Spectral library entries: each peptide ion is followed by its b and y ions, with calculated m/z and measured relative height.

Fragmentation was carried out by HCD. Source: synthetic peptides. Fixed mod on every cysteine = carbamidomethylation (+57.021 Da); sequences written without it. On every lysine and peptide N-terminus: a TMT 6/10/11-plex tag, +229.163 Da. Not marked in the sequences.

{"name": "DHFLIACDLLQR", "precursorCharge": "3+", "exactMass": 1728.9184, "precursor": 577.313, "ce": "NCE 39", "peak_list": [[175.119, 120, "y1"], [241.632, 140, "b2++"], [303.178, 40, "y2"], [315.166, 230, "b3++"], [345.197, 230, "b1"], [371.708, 70, "b4++"], [416.262, 60, "y3"], [482.256, 999, "b2"], [529.346, 230, "y4"], [629.324, 370, "b3"], [644.373, 100, "y5"], [742.409, 140, "b4"], [804.403, 150, "y6"], [855.493, 10, "b5"], [875.440, 280, "y7"], [988.524, 130, "y8"], [1101.609, 30, "y9"]]}

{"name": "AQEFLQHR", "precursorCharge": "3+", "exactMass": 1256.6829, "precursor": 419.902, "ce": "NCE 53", "peak_list": [[156.593, 30, "y2++"], [175.119, 492, "y1"], [301.207, 999, "b1"], [312.178, 104, "y2"], [429.266, 462, "b2"], [440.236, 60, "y3"], [553.320, 15, "y4"], [558.308, 89, "b3"]]}

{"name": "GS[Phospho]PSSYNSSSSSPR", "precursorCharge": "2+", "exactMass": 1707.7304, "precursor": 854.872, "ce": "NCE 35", "peak_list": [[175.119, 70, "y1"], [272.172, 170, "y2"], [287.192, 210, "b1"], [359.204, 70, "y3"], [446.236, 50, "y4"], [454.190, 360, "b2"], [533.268, 40, "y5"], [536.239, 10, "y10++"], [620.300, 70, "y6"], [638.275, 10, "b4"], [707.332, 80, "y7"], [821.375, 70, "y8"], [984.438, 90, "y9"], [1002.413, 20, "b7"], [1071.470, 110, "y10"], [1158.502, 30, "y11"], [1255.555, 999, "y12"]]}

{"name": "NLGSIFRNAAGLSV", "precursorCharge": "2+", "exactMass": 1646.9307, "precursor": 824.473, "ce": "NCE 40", "peak_list": [[118.086, 60, "y1"], [205.118, 280, "y2"], [318.202, 20, "y3"], [344.213, 999, "b1"], [457.297, 250, "b2"], [509.306, 160, "b7++"], [514.319, 210, "b3"], [566.327, 140, "b8++"], [601.351, 519, "b4"], [601.846, 110, "b9++"], [637.364, 140, "b10++"], [665.875, 380, "b11++"], [714.435, 669, "b5"], [722.417, 140, "b12++"], [765.933, 150, "b13++"], [787.442, 50, "y8"], [861.503, 250, "b6"], [934.510, 80, "y9"], [1017.604, 40, "b7"], [1047.595, 70, "y10"], [1131.647, 20, "b8"], [1134.627, 60, "y11"], [1191.648, 260, "y12"], [1304.732, 170, "y13"], [1330.743, 50, "b11"]]}

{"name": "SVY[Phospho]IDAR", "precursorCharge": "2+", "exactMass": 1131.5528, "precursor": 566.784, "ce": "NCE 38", "peak_list": [[175.119, 360, "y1"], [246.156, 999, "y2"], [317.202, 100, "b1"], [361.183, 30, "y3"], [416.271, 110, "b2"], [474.267, 10, "y4"], [659.300, 180, "b3"], [717.297, 30, "y5"], [772.384, 70, "b4"], [816.365, 60, "y6"], [887.411, 460, "b5"], [958.448, 90, "b6"]]}

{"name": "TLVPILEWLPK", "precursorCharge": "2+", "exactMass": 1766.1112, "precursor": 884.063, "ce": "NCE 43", "peak_list": [[331.218, 989, "b1"], [376.276, 240, "y1"], [444.302, 999, "b2"], [473.328, 939, "y2"], [543.370, 539, "b3"], [586.413, 70, "y3"], [753.507, 80, "b5"], [772.492, 20, "y4"], [866.591, 40, "b6"], [901.534, 10, "y5"], [995.634, 70, "b7"], [1014.619, 10, "y6"], [1224.755, 20, "y8"]]}

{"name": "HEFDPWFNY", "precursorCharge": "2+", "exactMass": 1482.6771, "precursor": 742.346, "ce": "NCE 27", "peak_list": [[182.081, 40, "y1"], [296.124, 240, "y2"], [367.229, 30, "b1"], [379.687, 50, "b4++"], [428.214, 220, "b5++"], [443.193, 90, "y3"], [496.272, 40, "b2"], [521.253, 420, "b6++"], [594.787, 270, "b7++"], [643.340, 90, "b3"], [651.809, 210, "b8++"], [726.325, 100, "y5"], [758.367, 999, "b4"], [855.420, 240, "b5"], [1041.499, 609, "b6"], [1188.568, 420, "b7"], [1302.610, 20, "b8"]]}

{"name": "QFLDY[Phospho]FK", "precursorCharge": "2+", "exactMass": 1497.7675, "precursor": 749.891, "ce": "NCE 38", "peak_list": [[358.229, 999, "b1"], [376.276, 619, "y1"], [497.746, 10, "y5++"], [505.297, 519, "b2"], [523.344, 230, "y2"], [618.381, 250, "b3"], [733.408, 659, "b4"], [766.374, 410, "y3"], [881.401, 210, "y4"], [976.438, 120, "b5"], [994.485, 200, "y5"], [1123.506, 70, "b6"], [1141.553, 290, "y6"]]}

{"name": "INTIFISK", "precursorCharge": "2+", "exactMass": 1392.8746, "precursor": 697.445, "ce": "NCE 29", "peak_list": [[343.254, 709, "b1"], [376.276, 190, "y1"], [457.297, 260, "b2"], [463.308, 569, "y2"], [558.345, 340, "b3"], [576.392, 300, "y3"], [671.429, 659, "b4"], [723.460, 999, "y4"], [818.497, 300, "b5"], [836.544, 250, "y5"], [931.581, 330, "b6"], [937.592, 180, "y6"], [1018.613, 100, "b7"], [1051.635, 549, "y7"]]}

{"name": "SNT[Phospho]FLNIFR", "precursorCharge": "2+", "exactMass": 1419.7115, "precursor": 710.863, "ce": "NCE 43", "peak_list": [[175.119, 999, "y1"], [322.187, 220, "y2"], [431.245, 300, "b2"], [435.271, 130, "y3"], [549.314, 140, "y4"], [612.259, 10, "b3"], [759.328, 10, "b4"], [809.467, 200, "y6"], [872.412, 20, "b5"], [986.455, 30, "b6"]]}

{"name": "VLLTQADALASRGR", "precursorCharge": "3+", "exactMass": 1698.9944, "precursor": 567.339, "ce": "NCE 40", "peak_list": [[175.119, 150, "y1"], [194.624, 10, "y3++"], [232.140, 100, "y2"], [238.140, 20, "y4++"], [273.659, 50, "y5++"], [329.239, 420, "b1"], [330.201, 80, "y6++"], [365.720, 999, "y7++"], [388.242, 20, "y3"], [423.233, 50, "y8++"], [442.323, 719, "b2"], [458.752, 40, "y9++"], [475.274, 60, "y4"], [522.781, 40, "y10++"], [546.311, 140, "y5"], [555.407, 699, "b3"], [573.305, 90, "y11++"], [629.847, 100, "y12++"], [656.454, 350, "b4"], [659.395, 80, "y6"], [686.389, 160, "y13++"], [730.432, 180, "y7"], [734.938, 20, "b12++"], [763.449, 40, "b13++"], [784.513, 130, "b5"], [845.459, 70, "y8"], [855.550, 40, "b6"], [916.496, 70, "y9"], [970.577, 230, "b7"], [1041.614, 60, "b8"], [1044.554, 40, "y10"], [1145.602, 50, "y11"], [1258.686, 20, "y12"]]}